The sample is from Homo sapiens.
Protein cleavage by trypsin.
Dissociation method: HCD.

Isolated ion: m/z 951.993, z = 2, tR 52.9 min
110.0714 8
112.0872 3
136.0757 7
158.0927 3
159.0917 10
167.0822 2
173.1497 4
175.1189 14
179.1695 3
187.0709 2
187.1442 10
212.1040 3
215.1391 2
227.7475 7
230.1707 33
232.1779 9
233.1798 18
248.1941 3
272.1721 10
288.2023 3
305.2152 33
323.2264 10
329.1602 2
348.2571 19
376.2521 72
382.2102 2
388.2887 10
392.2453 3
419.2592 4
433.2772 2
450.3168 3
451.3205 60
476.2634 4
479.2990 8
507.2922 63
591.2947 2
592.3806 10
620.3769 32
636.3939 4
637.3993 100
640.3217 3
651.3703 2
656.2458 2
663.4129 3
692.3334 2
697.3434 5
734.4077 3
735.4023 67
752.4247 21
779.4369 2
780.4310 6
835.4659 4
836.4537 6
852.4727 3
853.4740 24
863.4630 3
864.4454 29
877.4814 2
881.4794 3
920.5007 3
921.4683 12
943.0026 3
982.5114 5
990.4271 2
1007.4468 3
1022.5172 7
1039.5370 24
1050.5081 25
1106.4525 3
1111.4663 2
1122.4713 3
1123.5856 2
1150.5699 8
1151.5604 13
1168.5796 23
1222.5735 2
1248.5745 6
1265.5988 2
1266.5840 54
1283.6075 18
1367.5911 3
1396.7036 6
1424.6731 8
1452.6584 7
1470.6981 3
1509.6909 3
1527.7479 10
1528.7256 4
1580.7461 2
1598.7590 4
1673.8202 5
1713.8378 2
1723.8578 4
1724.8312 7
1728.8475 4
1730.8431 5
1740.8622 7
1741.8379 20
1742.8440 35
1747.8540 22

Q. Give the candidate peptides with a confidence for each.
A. (+304.21)-AMIDEGETDWK(+304.21) (0.99)

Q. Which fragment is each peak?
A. 159.0917 is imm W; 187.0709 is internal EG; 305.2152 is whole tag; 348.2571 is a1; 376.2521 is b1; 451.3205 is y1; 479.2990 is a2; 507.2922 is b2; 592.3806 is a3; 620.3769 is b3; 637.3993 is y2; 735.4023 is b4; 752.4247 is y3; 835.4659 is y4-H2O; 836.4537 is y4-NH3; 853.4740 is y4; 864.4454 is b5; 921.4683 is b6; 982.5114 is y5; 1022.5172 is y6-NH3; 1039.5370 is y6; 1050.5081 is b7; 1150.5699 is y7-H2O; 1151.5604 is b8; 1168.5796 is y7; 1248.5745 is b9-H2O; 1265.5988 is y8-H2O; 1266.5840 is b9; 1283.6075 is y8; 1396.7036 is y9; 1424.6731 is a10; 1452.6584 is b10